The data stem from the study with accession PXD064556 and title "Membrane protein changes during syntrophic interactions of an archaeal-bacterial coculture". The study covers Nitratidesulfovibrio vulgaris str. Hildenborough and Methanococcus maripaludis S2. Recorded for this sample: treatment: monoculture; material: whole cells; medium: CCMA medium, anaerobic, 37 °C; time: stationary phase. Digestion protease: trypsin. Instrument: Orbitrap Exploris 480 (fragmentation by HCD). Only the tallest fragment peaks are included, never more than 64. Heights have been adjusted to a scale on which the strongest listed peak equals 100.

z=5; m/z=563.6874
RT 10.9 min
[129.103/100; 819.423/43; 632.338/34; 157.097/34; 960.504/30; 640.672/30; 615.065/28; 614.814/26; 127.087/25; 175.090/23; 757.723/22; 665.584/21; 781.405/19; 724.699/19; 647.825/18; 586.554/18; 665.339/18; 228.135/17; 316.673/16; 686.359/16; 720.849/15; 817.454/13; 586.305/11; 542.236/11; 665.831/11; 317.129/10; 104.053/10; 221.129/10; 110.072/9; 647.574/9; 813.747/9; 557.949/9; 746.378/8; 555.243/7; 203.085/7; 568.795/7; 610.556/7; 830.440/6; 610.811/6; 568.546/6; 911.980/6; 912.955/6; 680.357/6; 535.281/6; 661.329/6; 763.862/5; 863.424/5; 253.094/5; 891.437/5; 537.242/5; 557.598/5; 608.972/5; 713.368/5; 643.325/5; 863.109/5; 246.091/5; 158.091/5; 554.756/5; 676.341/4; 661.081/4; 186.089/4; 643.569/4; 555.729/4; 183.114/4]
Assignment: GVAMNAVDHPYGGGRHQHIGKPSSVSR
Confidence: possible
Runners-up: GVAMNAVDHPYGGGRHQHLGKPSSVSR [possible]
Neutral mass: 2813.401 Da
Fragment matches under the best match: 535.281 [y(5)], 632.338 [y(6)], 316.673 [y(6)++], 817.454 [y(8)], 830.440 [y(16)++], 911.980 [y(17)++], 960.504 [y(18)++], 640.672 [y(18)+++], 686.359 [y(19)+++], 724.699 [y(20)+++], 757.723 [y(21)+++], 781.405 [y(22)+++], 819.423 [y(23)+++], 157.097 [b(2)], 228.135 [b(3)], 643.325 [b(7)], 158.091 [y(1)-NH3], 129.103 [a(2)], 175.090 [int AM-CO], 186.089 [int NA], 203.085 [int AM], 246.091 [int MN], 253.094 [int DH], 317.129 [int AMN], 104.053 [imm. M], 110.072 [imm. H]